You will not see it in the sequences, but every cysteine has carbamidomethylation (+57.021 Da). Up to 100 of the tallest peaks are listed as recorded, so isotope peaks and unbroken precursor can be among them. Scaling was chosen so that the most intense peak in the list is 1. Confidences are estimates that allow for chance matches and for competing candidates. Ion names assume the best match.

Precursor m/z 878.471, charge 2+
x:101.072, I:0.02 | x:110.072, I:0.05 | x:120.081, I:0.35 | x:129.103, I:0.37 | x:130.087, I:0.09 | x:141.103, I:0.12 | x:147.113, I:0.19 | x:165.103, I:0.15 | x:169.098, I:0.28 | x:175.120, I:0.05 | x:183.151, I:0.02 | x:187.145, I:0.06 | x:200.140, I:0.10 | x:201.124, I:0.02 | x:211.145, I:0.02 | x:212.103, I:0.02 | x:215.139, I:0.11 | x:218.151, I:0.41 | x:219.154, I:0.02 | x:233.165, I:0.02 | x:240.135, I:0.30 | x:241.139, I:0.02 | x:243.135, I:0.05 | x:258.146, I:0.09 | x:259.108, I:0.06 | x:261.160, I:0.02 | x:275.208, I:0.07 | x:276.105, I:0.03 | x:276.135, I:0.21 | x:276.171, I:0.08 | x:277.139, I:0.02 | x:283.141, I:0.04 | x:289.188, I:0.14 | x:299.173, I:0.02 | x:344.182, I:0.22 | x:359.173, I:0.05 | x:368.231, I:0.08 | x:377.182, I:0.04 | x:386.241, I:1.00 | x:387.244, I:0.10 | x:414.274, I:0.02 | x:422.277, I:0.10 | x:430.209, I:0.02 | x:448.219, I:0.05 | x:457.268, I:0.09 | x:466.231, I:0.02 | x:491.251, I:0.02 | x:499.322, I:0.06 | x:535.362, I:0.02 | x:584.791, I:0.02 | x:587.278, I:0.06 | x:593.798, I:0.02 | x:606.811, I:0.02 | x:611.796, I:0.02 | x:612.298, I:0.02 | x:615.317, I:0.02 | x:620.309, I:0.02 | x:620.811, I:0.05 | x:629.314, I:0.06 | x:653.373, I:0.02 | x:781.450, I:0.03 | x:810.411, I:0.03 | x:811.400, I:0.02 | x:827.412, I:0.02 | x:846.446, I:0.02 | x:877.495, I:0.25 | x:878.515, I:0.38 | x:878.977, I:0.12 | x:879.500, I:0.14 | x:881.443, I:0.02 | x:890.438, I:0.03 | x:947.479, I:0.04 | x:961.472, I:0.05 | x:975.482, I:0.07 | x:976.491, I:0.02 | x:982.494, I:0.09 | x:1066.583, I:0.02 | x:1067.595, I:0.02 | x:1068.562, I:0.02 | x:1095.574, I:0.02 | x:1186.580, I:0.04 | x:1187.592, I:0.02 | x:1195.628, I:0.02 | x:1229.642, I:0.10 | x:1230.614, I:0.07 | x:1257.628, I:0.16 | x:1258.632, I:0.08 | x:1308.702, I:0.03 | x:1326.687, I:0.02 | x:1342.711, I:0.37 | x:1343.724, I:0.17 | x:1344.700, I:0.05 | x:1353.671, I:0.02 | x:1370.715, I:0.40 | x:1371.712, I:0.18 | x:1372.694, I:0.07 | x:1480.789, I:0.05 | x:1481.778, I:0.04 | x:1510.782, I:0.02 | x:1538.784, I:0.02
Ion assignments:
ion	m/z
y1	147.11
y2	218.15
y3	289.19
y4	386.24
y5	499.32
y8	781.45
y10	1066.58
y11	1195.63
y12	1308.70
y14	1480.79
b2	276.14
b3	377.18
b4	448.22
b7	846.45
b8	975.48
b10	1186.58
b10^2+	593.80
b11	1257.63
b11^2+	629.31
b12	1370.72
b14	1538.78
y1-H2O	129.10
y1-NH3	130.09
y2-H2O	200.14
y2-NH3	201.12
y4-H2O	368.23
b2-NH3	259.11
b3-H2O	359.17
b4-H2O	430.21
b10-H2O^2+	584.79
b11-H2O^2+	620.31
b11-NH3^2+	620.81
b12-NH3	1353.67
a12	1342.71
internal PA-CO	141.10
internal PA	169.10
internal LP-CO	183.15
internal LP	211.15
internal PN	212.10
internal LE-CO	215.14
internal PAA	240.14
internal LE	243.14
internal PNA	283.14
internal NAL	299.17
imm. Q	101.07
imm. F	120.08
y2 isotope	219.15
internal PAA isotope	241.14
b2 isotope	277.14
y4 isotope	387.24
b8 isotope	976.49
y10 isotope	1067.60
b10 isotope	1187.59
b11 isotope	1258.63
a12 isotope	1343.72
b12 isotope	1371.71
Peptide candidates:
- FQTALEREPNALPAAK: near certain, 99%
Elemental formula: C78H126N22O24
Taxon: Neurospora crassa
Neutral mass: 1754.927 Da
Order not shown by the fragments: F1-Q2, P9-N10

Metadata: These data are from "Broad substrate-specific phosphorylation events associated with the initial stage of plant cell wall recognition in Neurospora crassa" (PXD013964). The sample was obtained from Neurospora crassa. Sample details: strain: FGSC 2489; genotype: wild type; medium: Vogel's salts, pre-grown on 2% sucrose; treatment: cellobiose; dose: 0.5%; time: 2 minute. Proteins were cut into peptides with trypsin. Source instrument: Q Exactive.